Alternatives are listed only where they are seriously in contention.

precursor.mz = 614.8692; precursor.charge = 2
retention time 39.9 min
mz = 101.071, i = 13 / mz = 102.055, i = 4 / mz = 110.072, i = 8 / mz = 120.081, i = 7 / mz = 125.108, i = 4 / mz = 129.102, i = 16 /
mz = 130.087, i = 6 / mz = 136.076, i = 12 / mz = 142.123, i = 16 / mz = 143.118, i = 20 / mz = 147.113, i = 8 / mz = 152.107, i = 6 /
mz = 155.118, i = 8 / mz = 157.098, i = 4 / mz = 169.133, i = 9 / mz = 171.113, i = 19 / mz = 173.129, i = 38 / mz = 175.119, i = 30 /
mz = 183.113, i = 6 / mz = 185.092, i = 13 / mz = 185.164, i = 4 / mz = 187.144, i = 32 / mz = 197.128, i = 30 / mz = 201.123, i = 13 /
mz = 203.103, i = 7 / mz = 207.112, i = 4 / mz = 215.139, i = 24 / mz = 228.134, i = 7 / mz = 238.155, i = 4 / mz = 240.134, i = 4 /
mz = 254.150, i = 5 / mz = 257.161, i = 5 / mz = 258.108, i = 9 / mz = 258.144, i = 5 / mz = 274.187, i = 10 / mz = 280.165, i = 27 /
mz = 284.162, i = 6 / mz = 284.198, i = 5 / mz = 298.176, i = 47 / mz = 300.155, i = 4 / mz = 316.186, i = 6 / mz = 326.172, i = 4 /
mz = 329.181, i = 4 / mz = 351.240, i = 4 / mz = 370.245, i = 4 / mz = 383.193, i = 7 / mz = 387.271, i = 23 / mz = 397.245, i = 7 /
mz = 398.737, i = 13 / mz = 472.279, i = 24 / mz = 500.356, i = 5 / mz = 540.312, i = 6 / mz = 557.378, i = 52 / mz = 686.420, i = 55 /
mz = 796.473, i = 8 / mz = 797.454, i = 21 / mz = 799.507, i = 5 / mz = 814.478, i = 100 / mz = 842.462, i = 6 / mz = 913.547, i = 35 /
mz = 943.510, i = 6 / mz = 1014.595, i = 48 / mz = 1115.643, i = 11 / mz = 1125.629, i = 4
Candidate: LTTVQEGIIVR
How sure: 99%
Alternative assignments: none
Mods: none; Chemical formula: C54H97N15O17; Calculated mass: 1227.7187 Da; Intensity explained: 77%; Bonds covered: 10 of 10; Precursor neutral mass: 1227.724 Da
Interpreted peaks: 101.071: immonium Q, 102.055: immonium E, 143.118: internal-GI-CO, 171.113: internal-GI, 173.129: internal-TV-CO, 175.119: y1, 183.113: internal-TV-H2O, 185.092: internal-TT-H2O, 187.144: a2, 197.128: b2-H2O, 201.123: internal-TV, 203.103: internal-TT, 215.139: b2, 228.134: internal-VQ, 257.161: y2-NH3, 258.108: internal-QE, 274.187: y2, 284.198: internal-GII, 298.176: b3-H2O, 300.155: internal-EGI, 316.186: b3, 329.181: internal-TVQ, 370.245: y3-NH3, 387.271: y3, 397.245: b4-H2O, 398.737: y7-H2O^2, 500.356: y4, 557.378: y5, 686.420: y6, 796.473: y7-H2O, 797.454: y7-NH3, 814.478: y7, 842.462: b8, 913.547: y8, 1014.595: y9, 1115.643: y10

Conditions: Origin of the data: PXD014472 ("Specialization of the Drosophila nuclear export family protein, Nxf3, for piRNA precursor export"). The analysed material came from Drosophila melanogaster. Experimental condition: strain: w1118; material: ovary; genotype: wild type (control); time: 3-5 days old; treatment: Nxf3 immunoprecipitation; extract: anti-Nxf3 immunoprecipitate, on-bead trypsin digest. Proteolysis: trypsin. Recorded with HCD fragmentation (instrument: Q Exactive HF).